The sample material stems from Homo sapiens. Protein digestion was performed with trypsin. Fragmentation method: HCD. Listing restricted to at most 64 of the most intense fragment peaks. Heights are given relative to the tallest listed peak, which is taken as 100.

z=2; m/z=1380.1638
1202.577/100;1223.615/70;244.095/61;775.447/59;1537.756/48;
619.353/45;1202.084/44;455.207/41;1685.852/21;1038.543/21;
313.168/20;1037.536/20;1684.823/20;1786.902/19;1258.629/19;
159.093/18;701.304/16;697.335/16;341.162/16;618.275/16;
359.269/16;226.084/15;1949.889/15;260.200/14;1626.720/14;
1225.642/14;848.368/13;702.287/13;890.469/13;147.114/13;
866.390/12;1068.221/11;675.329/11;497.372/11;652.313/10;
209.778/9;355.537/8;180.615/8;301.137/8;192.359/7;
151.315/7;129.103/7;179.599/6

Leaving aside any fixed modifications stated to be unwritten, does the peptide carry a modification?
Modifications to report: none.

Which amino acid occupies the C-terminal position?
K, that is, lysine.

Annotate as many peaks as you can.
147.11 = y1 | 260.20 = y2 | 359.27 = y3 | 619.35 = y5 | 775.45 = y7 | 890.47 = y8 | 1037.54 = y9 | 1223.62 = y10 | 1537.76 = y12 | 1684.82 = y13 | 1202.08 = y19++ | 1258.63 = y20++ | 244.10 = b2 | 697.34 = b6 | 129.10 = y1-H2O | 226.08 = b2-H2O | 341.16 = int PGW | 455.21 = int PGWN | 618.28 = int PGWNY | 159.09 = immonium W | 1038.54 = y9 isotope | 1202.58 = y19++ isotope

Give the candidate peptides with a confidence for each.
ENLPGWNYTFWQWFDGVMEVLK (prob. 99%)

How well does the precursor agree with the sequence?
The calculated value is m/z 1380.1518, and the resulting error is +8.7 ppm.

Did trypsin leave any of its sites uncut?
There are none.

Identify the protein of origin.
Signal transducer and activator of transcription 5A (STAT5A, P42229), residues 561 to 582.

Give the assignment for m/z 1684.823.
That peak, m/z 1684.823, is y13: the last 13 residues (FWQWFDGVMEVLK), charge 1+.